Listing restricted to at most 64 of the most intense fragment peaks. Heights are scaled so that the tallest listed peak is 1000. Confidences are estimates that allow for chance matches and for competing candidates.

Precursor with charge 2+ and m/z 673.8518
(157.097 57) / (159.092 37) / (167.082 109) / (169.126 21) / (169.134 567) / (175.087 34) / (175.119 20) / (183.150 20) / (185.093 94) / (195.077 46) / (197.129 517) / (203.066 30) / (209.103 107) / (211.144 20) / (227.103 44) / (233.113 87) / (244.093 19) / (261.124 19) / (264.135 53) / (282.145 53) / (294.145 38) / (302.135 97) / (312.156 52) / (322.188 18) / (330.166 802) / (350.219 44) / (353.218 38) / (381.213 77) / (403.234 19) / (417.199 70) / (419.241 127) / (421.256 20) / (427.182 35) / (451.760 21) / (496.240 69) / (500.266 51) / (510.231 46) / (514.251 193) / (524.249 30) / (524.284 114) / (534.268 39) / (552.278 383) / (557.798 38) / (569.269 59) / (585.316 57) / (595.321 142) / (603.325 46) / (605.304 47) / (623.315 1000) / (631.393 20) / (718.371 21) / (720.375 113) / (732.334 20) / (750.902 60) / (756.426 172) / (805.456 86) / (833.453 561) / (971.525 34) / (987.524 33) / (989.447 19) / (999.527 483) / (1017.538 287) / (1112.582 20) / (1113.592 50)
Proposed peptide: SDVIHAPLPSPVD
ID confidence: very high
Share of listed intensity explained: 85%; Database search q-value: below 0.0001
Fragment annotation:
157.097  int. PS-CO
167.082  int. PS-H2O
169.134  int. PV-CO
183.150  int. PL-CO
185.093  int. PS
197.129  int. PV
203.066  b2+
209.103  int. HA
211.144  int. PL
233.113  y2+
264.135  int. PSP-H2O
282.145  int. PSP
302.135  b3+
312.156  y3-H2O+
322.188  int. IHA
330.166  y3+
350.219  int. VIH
381.213  int. PSPV
417.199  y4+
419.241  int. IHAP
421.256  int. VIHA
496.240  y5-H2O+
500.266  b10-H2O++
514.251  y5+
524.284  a5+
534.268  b5-H2O+
552.278  b5+
557.798  b11++
595.321  a6+
605.304  b6-H2O+
623.315  b6+
805.456  a8+
833.453  b8+
999.527  b10-H2O+
1017.538  b10+

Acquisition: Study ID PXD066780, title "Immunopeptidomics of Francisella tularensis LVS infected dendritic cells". Data were acquired on peptides that had not been treated with a protease. The data come from Q Exactive.